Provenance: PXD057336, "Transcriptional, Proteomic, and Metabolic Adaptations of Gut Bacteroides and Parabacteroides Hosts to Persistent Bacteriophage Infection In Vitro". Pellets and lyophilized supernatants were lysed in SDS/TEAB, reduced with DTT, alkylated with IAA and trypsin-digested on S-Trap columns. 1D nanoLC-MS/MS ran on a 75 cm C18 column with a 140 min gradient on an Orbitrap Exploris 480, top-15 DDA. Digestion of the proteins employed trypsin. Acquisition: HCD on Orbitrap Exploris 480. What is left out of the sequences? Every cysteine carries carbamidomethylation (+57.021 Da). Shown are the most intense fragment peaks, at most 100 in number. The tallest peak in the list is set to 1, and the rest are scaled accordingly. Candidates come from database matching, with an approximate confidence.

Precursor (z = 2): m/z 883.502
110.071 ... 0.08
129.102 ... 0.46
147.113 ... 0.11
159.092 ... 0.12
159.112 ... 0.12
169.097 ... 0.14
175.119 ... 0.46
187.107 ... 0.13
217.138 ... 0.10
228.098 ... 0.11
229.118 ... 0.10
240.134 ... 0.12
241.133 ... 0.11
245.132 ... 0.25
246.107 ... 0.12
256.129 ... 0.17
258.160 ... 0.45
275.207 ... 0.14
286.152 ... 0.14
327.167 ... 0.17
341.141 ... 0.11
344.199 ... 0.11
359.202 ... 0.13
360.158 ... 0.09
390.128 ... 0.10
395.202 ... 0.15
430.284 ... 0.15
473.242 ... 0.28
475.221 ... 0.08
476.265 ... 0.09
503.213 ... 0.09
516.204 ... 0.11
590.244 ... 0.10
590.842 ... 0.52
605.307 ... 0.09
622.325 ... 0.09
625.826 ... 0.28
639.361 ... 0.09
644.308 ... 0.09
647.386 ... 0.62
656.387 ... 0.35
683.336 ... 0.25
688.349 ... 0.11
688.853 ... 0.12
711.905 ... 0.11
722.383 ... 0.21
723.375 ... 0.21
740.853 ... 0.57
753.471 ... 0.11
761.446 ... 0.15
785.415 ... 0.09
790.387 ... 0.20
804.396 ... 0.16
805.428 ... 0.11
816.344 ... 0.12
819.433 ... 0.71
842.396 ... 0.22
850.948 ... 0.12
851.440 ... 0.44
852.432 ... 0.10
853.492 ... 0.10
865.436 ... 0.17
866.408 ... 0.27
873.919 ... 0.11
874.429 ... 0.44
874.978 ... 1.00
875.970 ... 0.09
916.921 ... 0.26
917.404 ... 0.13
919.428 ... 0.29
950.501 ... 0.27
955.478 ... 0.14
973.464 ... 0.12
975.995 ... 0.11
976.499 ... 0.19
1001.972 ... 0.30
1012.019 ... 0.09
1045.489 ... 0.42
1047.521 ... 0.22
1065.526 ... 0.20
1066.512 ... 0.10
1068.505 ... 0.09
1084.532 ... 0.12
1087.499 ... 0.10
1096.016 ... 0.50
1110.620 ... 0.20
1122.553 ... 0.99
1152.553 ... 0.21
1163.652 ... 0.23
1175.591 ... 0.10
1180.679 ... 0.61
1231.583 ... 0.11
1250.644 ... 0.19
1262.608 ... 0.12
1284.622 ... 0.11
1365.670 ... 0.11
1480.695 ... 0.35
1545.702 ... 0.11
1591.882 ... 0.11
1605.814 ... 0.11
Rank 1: IMVELPGIKEPERVR
Probability correct: 99%
Share of listed intensity explained: 27%
Bond coverage: 8 of 14
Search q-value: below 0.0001
Neutral mass: 1764.989 Da
Order not shown by the fragments: I1-M2, P6-I8, K9-E10, P11-E12, R13-V14
Peak labels: y1 = 175.119, y3 = 430.284, y5 = 656.387, y10 = 1180.679, y10 2+ = 590.842, y11 2+ = 647.386, y12 2+ = 711.905, y13 2+ = 761.446, b2 = 245.132, b3 = 344.199, b4 = 473.242, b8 = 853.492, b10 = 1110.620, b14 = 1591.882, y5-NH3 = 639.361, y10-NH3 = 1163.652, b7-H2O = 722.383, a2 = 217.138, precursor-NH3 2+ = 874.978, internal MVE = 360.158